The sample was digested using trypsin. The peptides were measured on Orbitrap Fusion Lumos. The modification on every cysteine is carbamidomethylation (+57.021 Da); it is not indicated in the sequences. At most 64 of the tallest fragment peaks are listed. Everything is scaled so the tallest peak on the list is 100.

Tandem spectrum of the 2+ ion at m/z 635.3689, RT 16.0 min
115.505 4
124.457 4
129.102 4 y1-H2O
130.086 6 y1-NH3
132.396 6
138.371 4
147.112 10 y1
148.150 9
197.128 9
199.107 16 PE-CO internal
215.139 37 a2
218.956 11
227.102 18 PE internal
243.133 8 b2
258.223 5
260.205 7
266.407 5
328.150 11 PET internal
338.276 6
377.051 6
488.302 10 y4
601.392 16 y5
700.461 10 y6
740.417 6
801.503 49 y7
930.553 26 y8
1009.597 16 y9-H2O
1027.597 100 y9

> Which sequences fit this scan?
{"ELPETVIDLLK": 0.99}

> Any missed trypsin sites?
Missed cleavages: none.

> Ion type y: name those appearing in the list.
y1, y4, y5, y6, y7, y8 and y9.

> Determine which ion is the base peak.
The peak at m/z 1027.597 belongs to y9, i.e. the last 9 residues (PETVIDLLK), charge 1+.

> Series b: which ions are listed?
b2.